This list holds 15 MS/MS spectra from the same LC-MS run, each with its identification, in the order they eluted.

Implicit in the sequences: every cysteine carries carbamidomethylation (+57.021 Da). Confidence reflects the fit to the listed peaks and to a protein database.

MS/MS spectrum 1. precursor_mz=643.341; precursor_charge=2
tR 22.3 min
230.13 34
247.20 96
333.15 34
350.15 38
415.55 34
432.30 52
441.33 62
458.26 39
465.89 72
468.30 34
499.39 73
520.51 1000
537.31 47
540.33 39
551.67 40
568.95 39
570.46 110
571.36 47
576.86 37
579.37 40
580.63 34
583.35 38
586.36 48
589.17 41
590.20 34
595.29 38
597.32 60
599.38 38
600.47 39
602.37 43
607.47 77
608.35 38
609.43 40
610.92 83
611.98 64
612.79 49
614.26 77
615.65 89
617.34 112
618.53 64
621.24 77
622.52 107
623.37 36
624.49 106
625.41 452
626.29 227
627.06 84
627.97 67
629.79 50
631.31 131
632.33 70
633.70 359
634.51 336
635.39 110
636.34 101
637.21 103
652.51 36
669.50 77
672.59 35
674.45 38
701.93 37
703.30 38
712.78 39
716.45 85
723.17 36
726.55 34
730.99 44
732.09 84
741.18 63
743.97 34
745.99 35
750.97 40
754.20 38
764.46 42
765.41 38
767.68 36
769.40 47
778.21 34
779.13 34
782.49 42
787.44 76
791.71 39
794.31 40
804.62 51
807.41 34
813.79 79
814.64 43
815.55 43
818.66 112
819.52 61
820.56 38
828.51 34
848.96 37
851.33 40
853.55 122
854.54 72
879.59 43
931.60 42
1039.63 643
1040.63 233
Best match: VM[+15.9949]PCLVAPVAGR [90%]
Interpreted peaks:
mz,ion
520.51,y10^2
1039.63,y10
1040.63,y10+i
617.34,b5
570.46,y6
247.20,b2
716.45,b6
669.50,y7
787.44,b7
499.39,y5
571.36,y6+i
769.40,b7-18
782.49,y8
599.38,b5-18

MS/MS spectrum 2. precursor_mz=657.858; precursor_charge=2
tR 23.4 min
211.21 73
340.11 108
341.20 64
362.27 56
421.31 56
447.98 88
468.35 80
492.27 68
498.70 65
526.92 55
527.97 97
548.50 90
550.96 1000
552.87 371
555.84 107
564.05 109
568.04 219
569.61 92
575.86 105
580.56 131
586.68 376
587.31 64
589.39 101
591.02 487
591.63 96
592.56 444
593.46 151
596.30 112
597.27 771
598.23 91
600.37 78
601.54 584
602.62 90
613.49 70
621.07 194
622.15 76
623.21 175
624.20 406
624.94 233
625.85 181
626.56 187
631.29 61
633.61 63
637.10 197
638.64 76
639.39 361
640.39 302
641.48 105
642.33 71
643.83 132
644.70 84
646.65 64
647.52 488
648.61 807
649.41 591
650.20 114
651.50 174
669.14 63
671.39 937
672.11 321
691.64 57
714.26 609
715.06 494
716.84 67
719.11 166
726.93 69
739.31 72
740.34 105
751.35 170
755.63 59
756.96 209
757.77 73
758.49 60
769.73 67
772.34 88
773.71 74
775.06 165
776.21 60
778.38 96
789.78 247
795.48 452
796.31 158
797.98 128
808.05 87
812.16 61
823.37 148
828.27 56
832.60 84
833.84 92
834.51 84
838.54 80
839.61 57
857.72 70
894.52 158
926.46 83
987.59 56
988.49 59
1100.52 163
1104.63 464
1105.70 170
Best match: LPPLANLSM[+15.9949]SQK [98%]
Interpreted peaks:
mz,ion
648.61,precursor-18^2
601.54,y11^2
1104.63,y10
552.87,y10^2
1105.70,y10+i
894.52,y8
823.37,y7
596.30,y5
589.39,b6-17
447.98,y8^2
211.21,b2
362.27,y3
421.31,b4

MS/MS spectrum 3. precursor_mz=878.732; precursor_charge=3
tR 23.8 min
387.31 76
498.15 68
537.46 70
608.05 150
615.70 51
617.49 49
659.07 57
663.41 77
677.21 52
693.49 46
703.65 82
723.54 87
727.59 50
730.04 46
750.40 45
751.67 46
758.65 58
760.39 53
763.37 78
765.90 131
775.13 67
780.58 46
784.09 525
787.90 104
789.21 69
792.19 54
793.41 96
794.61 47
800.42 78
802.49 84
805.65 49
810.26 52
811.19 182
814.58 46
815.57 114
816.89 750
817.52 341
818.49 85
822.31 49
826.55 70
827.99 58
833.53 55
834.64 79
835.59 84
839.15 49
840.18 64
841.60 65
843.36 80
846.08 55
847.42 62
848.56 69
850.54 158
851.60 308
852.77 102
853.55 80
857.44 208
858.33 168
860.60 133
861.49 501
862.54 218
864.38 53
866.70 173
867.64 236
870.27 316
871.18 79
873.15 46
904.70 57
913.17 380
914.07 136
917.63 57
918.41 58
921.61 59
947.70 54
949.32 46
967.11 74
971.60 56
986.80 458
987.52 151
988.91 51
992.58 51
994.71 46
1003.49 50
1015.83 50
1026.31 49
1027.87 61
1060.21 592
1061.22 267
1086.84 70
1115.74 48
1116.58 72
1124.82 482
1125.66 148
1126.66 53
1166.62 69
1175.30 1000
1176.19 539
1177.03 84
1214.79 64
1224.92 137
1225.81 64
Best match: GEVTEM[+15.9949]FSYEESSPKDPAAVTESK [90%]
Interpreted peaks:
mz,ion
1175.30,y21^2
816.89,y22^3
1060.21,y19^2
784.09,y21^3
1124.82,y20^2
986.80,y18^2
913.17,y17^2
850.54,b15-18^2
1224.92,y22^2
860.60,y16-18^2
787.90,y15^2
723.54,y14^2
802.49,y8
703.65,b12^2
663.41,b6
387.31,b4
810.26,b7

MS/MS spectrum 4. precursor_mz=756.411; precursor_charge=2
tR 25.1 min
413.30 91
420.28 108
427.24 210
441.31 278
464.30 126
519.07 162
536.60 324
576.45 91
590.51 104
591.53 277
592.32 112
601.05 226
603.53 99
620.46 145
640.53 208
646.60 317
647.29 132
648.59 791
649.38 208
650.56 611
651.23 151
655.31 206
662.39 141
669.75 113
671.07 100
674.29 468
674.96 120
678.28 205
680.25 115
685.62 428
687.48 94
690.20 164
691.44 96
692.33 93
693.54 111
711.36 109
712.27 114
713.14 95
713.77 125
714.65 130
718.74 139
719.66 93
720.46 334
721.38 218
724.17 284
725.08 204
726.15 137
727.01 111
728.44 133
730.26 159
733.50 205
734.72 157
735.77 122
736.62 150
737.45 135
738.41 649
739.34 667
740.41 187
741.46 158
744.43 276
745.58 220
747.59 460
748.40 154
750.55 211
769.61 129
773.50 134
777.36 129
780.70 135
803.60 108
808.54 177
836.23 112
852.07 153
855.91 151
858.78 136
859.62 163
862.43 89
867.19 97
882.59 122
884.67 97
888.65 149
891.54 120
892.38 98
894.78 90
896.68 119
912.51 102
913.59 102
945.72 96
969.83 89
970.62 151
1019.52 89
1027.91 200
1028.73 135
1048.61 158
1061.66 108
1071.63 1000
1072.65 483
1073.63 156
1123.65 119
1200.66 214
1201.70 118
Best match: VLVEPDPAAGVAVM[+15.9949]K [99%]
Interpreted peaks:
mz,ion
1071.63,y11
650.56,y13^2
1072.65,y11+i
747.59,precursor-18^2
536.60,y11^2
441.31,b4
1200.66,y12
750.55,b7
859.62,y9
1048.61,b11
620.46,y6
464.30,y4
1201.70,y12+i
413.30,a4

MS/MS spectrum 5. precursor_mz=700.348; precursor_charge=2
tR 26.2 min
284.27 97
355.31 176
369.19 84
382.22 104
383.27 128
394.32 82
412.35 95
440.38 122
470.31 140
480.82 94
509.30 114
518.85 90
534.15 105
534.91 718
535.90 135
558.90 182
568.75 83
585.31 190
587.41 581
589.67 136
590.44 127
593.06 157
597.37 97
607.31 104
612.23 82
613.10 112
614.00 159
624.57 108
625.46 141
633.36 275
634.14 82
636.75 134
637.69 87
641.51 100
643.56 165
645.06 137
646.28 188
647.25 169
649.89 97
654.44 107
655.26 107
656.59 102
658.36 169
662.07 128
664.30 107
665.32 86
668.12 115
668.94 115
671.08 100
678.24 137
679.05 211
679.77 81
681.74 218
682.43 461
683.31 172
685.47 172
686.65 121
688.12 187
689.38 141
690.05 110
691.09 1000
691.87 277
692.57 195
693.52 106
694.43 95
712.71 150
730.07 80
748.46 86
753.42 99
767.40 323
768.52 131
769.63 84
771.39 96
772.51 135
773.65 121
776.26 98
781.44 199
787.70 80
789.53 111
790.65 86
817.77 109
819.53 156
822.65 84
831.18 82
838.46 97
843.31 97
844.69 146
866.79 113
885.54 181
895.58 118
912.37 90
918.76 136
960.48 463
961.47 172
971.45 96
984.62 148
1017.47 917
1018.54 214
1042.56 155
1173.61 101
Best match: ILGVGPDDPDM[+15.9949]VR [99%]
Interpreted peaks:
mz,ion
691.09,precursor-18^2
1017.47,y9
587.41,y11^2
960.48,y8
767.40,b8
633.36,y5
1018.54,y9+i
355.31,a4
768.52,b8+i
383.27,b4
440.38,b5
1173.61,y11
284.27,b3
412.35,a5
748.46,y6

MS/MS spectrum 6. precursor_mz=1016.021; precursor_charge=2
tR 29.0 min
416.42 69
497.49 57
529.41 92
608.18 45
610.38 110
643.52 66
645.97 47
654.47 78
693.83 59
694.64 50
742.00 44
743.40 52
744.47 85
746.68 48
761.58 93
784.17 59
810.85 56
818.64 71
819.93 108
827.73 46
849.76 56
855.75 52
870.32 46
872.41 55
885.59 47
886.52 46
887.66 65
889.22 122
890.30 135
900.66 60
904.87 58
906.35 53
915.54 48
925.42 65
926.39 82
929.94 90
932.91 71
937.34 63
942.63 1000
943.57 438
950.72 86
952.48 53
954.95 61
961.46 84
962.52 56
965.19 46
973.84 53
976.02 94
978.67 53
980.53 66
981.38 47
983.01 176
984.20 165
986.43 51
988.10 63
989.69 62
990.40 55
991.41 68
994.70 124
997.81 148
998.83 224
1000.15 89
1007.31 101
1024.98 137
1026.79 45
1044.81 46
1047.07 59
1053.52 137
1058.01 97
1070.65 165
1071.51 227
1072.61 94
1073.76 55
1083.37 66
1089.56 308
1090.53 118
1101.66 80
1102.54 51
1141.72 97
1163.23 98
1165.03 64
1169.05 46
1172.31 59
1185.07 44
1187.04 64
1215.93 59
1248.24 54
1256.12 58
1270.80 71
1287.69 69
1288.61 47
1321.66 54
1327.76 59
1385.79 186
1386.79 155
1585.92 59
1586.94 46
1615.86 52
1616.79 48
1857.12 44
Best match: ASSSISIDEAQPTTNIQIR [99%]
Interpreted peaks:
mz,ion
942.63,y8
943.57,y8+i
1089.56,b11
1071.51,b11-18
1385.79,y12
1070.65,y9
1386.79,y12+i
1090.53,b11+i
1007.31,precursor-18^2
1141.72,y10
1072.61,b11-18+i
761.58,b8
529.41,y4
744.47,y6
961.46,b10
1270.80,y11
416.42,y3
1287.69,b13
643.52,y5
980.53,y18^2
1585.92,y14
962.52,b10+i
872.41,b9-18
1615.86,b16
743.40,b8-18
1616.79,b16+i
1288.61,b13+i
1586.94,y14+i
1857.12,b18

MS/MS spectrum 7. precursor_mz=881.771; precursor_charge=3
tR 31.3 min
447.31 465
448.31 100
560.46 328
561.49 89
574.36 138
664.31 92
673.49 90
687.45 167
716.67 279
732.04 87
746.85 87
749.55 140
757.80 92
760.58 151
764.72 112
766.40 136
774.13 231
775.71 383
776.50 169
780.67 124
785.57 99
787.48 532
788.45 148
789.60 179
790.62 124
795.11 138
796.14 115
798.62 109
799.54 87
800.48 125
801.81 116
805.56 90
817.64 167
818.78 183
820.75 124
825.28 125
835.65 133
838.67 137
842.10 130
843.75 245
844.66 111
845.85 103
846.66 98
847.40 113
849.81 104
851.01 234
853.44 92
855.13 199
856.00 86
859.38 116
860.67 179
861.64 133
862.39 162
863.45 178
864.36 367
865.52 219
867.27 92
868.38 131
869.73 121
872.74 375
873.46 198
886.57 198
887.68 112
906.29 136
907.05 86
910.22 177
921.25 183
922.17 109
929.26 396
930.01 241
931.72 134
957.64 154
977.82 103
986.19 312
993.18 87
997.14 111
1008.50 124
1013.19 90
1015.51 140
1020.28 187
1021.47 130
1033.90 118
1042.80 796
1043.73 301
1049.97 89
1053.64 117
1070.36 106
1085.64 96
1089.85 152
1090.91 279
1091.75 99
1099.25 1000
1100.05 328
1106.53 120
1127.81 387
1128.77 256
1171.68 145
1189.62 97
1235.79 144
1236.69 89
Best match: ISGVALHDQGQYECQAVNIIGSQR [90%]
Interpreted peaks:
mz,ion
1099.25,b20^2
1042.80,b19^2
787.48,y7
447.31,y4
929.26,b17^2
1127.81,b21^2
560.46,y5
986.19,b18^2
886.57,y8
957.64,y9
788.45,y7+i
1106.53,b11
887.68,y8+i
448.31,y4+i
1085.64,y10
673.49,y6
561.49,y5+i

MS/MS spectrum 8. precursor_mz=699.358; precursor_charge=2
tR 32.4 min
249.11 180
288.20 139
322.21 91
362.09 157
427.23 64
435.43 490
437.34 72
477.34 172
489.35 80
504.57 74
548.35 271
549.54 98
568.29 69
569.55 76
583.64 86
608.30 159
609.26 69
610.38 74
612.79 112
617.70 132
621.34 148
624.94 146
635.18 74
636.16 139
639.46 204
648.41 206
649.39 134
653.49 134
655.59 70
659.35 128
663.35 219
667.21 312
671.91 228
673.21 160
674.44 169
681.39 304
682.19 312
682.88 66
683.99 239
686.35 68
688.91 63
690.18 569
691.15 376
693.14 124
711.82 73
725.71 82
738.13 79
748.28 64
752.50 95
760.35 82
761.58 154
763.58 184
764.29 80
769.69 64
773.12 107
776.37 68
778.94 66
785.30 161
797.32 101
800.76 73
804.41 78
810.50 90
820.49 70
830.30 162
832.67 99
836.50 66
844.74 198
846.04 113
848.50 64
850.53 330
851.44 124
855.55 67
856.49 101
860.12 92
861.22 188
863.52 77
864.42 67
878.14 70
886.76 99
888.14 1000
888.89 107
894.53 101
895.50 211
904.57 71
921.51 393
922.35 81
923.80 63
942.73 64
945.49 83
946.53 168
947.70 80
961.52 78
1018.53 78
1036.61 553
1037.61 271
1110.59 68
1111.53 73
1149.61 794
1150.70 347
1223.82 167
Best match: TM[+15.9949]LDASNTLFLR [99%]
Interpreted peaks:
mz,ion
1149.61,y10
690.18,precursor-18^2
1036.61,y9
435.43,y3
921.51,y8
1150.70,y10+i
850.53,y7
548.35,b5 or y4
1037.61,y9+i
763.58,y6
249.11,b2
477.34,b4
946.53,b9-17
1223.82,b11
362.09,b3
288.20,y2
851.44,y7+i
945.49,b9-18
922.35,y8+i
947.70,b9-17+i
1018.53,y9-18
635.18,b6
904.57,y8-17
1110.59,b10

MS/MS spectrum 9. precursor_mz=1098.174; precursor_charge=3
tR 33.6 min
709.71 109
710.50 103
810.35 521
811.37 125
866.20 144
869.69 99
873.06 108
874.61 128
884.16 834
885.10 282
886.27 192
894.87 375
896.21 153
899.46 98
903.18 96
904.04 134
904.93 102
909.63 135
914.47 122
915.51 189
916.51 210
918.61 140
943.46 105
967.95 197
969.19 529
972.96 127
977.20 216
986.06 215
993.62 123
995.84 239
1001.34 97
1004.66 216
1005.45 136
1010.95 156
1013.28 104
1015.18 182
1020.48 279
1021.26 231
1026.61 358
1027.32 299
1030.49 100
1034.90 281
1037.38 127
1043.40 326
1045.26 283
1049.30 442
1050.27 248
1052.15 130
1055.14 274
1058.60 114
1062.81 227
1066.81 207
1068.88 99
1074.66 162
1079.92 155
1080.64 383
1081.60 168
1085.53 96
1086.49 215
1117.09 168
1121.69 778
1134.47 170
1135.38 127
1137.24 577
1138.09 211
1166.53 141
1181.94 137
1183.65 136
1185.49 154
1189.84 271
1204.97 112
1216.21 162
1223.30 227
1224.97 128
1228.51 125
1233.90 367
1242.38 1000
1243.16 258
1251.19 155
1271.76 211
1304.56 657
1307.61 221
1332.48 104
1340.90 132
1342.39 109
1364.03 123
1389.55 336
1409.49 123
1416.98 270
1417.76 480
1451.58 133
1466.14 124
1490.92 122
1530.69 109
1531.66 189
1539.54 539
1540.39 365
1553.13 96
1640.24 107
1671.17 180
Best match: SKPFPWGDGNHTLFHNSHVNPLPTGYEDE [99%]
Interpreted peaks:
mz,ion
1242.38,b22^2
1137.24,b20^2
1539.54,y27^2
810.35,y7
1049.30,b28^3
894.87,b24^3
1026.61,y27^3 or y18-18^2
1020.48,y9
1189.84,y21^2
1086.49,b10
915.51,b8
1134.47,y10
1185.49,b21^2
918.61,b16^2
1135.38,y10+i
811.37,y7+i
1490.92,y26^2
1030.49,b18^2

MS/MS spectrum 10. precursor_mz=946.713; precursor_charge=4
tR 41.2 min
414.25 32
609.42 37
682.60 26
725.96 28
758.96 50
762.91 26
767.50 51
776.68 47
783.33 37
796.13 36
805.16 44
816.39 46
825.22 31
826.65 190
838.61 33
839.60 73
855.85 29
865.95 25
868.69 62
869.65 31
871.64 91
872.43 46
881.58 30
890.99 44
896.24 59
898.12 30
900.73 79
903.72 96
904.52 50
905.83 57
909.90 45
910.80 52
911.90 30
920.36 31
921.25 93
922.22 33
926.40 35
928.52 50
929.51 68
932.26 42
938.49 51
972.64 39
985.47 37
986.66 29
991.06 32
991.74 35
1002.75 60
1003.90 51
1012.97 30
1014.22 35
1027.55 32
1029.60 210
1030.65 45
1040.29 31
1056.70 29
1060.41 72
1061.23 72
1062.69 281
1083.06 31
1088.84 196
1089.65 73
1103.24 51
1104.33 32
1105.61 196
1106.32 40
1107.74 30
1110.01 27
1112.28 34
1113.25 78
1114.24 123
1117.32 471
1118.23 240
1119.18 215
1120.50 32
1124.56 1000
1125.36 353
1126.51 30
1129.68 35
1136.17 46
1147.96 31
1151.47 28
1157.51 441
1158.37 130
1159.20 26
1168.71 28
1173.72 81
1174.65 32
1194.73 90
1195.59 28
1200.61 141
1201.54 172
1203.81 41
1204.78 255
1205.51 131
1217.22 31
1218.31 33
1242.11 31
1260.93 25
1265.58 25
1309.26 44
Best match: ANEVGEVDLEHASSLGGDYVGVHPM[+15.9949]GLFWSLKPEK [98%]
Interpreted peaks:
mz,ion
1124.56,y31^3
1117.32,y20^2
1157.51,y32^3
1204.78,y10
1029.60,y28^3
1105.61,y30^3
1088.84,y19^2
1200.61,y33^3
921.25,y16^2
871.64,y15^2
1173.72,y21^2
414.25,b4

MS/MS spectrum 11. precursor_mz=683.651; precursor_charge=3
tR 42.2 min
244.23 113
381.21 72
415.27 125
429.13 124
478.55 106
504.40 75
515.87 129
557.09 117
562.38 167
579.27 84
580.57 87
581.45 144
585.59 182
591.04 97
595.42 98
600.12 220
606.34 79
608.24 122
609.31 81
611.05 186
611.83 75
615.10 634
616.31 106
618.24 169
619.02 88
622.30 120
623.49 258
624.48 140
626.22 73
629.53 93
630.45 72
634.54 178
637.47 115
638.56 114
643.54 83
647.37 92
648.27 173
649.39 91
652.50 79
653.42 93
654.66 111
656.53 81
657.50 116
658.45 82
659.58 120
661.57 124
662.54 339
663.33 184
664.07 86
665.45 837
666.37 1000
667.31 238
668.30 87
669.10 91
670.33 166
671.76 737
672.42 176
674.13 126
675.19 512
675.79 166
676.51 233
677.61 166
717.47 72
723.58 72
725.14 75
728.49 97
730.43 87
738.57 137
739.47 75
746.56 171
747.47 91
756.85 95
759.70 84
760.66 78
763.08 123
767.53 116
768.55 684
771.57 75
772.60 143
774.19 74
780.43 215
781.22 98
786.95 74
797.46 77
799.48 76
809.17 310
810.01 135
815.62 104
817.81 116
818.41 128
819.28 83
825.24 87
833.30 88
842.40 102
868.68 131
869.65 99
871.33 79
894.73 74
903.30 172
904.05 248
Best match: FFDNFGNLSSSSAIM[+15.9949]GNPK [99%]
Interpreted peaks:
mz,ion
675.19,y6
809.17,b15-18^2
746.56,y7
562.38,y5
415.27,y4
661.57,y13^2
244.23,y2
842.40,b7
728.49,b6 or y7-18
747.47,y7+i
504.40,y10^2
894.73,b17-18^2

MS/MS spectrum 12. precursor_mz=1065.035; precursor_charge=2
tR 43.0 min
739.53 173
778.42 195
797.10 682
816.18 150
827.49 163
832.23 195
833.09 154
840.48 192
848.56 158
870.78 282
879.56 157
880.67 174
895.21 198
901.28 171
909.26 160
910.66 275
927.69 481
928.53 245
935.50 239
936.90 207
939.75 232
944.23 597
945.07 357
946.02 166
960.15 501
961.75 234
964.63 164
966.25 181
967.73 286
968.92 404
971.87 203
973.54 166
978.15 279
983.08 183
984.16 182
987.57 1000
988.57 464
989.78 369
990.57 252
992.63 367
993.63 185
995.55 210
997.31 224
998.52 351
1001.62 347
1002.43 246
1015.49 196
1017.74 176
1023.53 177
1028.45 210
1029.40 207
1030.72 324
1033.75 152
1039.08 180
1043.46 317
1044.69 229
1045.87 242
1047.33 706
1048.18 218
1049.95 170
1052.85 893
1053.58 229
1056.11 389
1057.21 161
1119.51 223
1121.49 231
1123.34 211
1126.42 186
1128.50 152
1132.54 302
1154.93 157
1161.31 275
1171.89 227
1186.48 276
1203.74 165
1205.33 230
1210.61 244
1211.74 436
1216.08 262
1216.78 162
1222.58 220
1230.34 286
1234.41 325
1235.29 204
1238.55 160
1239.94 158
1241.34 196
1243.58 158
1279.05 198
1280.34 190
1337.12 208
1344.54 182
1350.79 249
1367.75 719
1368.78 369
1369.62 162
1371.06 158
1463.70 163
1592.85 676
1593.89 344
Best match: LEFFPKPNEFTLENFEK [90%]
Interpreted peaks:
mz,ion
1367.75,y11
797.10,y13^2 or b13^2
1592.85,y13
944.23,y15^2
927.69,b15^2
1056.11,precursor-18^2
1368.78,y11+i
1593.89,y13+i
1350.79,b11
880.67,y7
973.54,b8
1463.70,b12

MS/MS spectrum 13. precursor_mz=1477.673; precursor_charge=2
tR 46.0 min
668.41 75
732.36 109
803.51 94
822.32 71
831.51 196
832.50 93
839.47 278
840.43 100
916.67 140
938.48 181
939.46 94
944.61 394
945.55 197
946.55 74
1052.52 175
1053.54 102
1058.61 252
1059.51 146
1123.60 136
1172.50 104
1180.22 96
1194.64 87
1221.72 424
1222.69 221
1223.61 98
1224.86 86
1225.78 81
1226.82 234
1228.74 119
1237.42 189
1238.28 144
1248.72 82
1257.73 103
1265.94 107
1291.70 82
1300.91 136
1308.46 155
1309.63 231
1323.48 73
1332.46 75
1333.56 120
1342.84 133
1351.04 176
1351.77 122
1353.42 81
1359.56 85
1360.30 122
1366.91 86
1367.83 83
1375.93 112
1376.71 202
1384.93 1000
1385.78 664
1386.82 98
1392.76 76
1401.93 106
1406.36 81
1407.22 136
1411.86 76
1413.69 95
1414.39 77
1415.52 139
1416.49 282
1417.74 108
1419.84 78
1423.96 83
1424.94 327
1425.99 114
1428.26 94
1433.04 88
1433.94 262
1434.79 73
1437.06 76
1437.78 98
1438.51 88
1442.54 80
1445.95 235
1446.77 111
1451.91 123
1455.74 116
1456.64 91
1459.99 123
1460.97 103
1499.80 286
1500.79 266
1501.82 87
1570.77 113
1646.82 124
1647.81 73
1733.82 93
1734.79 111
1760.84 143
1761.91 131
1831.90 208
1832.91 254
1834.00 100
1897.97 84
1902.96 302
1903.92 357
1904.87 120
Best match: VSPDRIYINYYDM[+15.9949]NAANVGWNGSTFA [99%]
Interpreted peaks:
mz,ion
1384.93,y24^2 or b11
1221.72,b10
944.61,b8
1903.92,b16+i
1902.96,b16
1499.80,b12
839.47,y8
1500.79,b12+i
1832.91,b15+i
1058.61,b9
1222.69,b10+i
1831.90,b15
945.55,b8+i
831.51,b7
938.48,y9
1052.52,y10
1059.51,b9+i
1760.84,b14
916.67,a8 or b15^2
1123.60,y11
1761.91,b14+i
1646.82,b13
1455.74,y14
1570.77,y15
1734.79,y16+i
1053.54,y10+i
840.43,y8+i
1428.26,y25^2
939.46,y9+i
803.51,a7
832.50,b7+i
1733.82,y16
1456.64,y14+i
1194.64,y12
668.41,b6
1647.81,b13+i
822.32,y8-17

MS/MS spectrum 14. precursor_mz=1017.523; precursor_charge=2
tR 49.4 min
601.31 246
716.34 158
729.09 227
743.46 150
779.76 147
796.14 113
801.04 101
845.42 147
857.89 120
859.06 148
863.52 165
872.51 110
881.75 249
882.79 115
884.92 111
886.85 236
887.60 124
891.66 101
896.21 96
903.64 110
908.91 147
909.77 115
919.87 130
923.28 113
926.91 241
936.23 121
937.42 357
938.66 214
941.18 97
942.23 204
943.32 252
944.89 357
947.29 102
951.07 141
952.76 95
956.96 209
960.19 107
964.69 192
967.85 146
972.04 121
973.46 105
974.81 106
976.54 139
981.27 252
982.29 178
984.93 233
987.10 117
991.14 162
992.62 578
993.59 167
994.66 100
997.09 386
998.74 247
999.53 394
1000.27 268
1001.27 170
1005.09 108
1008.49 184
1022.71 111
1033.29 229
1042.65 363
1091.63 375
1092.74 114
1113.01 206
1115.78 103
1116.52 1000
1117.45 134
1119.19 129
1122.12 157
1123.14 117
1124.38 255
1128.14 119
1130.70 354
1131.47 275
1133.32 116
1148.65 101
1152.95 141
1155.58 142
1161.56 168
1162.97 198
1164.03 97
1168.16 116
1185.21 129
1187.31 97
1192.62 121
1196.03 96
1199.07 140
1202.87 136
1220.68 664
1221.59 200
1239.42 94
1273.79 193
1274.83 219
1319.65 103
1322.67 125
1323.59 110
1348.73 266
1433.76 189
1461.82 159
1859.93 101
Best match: VTQDELKEVFEDALEIR [99%]
Interpreted peaks:
mz,ion
1220.68,y10
992.62,y8
1091.63,y9
1042.65,b9
1348.73,y11
601.31,y5
1221.59,y10+i
1433.76,b12
1008.49,precursor-18^2
993.59,y8+i
1461.82,y12
716.34,y6
845.42,y7
1092.74,y9+i
796.14,y13^2
1859.93,b16

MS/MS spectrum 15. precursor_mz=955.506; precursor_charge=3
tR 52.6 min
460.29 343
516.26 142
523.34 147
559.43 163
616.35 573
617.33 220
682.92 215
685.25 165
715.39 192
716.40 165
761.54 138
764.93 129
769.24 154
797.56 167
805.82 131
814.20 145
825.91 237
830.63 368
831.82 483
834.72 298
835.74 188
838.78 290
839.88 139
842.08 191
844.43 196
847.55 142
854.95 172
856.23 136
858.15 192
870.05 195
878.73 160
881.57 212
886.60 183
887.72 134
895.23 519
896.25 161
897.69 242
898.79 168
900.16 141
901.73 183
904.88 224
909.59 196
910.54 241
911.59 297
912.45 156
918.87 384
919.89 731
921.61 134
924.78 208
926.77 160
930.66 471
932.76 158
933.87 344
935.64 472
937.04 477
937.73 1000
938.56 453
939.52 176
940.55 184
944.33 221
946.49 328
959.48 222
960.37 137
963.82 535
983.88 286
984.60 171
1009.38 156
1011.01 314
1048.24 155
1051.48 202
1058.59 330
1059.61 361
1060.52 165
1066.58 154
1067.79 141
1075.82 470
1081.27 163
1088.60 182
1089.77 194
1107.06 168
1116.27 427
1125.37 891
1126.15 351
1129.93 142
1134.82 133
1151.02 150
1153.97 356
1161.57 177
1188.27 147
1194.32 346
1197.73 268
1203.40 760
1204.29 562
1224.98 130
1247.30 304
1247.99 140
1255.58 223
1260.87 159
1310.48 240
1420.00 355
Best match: KLDSLTTSFGFPVGAATLVDEVGVDVAR [90%]
Interpreted peaks:
mz,ion
1125.37,b22^2
1203.40,b24^2
616.35,y6
1075.82,b21^2
1153.97,b23^2
460.29,y4
1058.59,y10
1011.01,b20^2
834.72,y17^2
1197.73,b11
1310.48,b26^2
959.48,y9
617.33,y6+i
844.43,y8
715.39,y7
559.43,y5
1260.87,b25^2
847.55,b17^2
761.54,b15^2
960.37,y9+i

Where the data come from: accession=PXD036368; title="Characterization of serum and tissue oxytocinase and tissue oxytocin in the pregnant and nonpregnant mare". Sampled organism(s): Equus caballus. The study characterizes oxytocinase (LNPEP) and oxytocin (OXT) in mares across reproductive states and tissues. For LC-MS/MS, SDS-PAGE gel bands at the expected molecular weights of LNPEP (about 115-150 kDa) and OXT (about 10-17 kDa) were excised from equine tissue extracts to confirm protein identity. Tissue homogenized in RIPA buffer, SDS-PAGE, gel bands excised, in-gel trypsin digestion; nanoLC on PepMap C18 with a 60 min gradient, Orbitrap Fusion positive mode, DDA with CID ion-trap MS/MS. The protease here was trypsin. Spectrometer: Orbitrap Fusion. Fragment masses are of low resolution, good to about 0.5 m/z.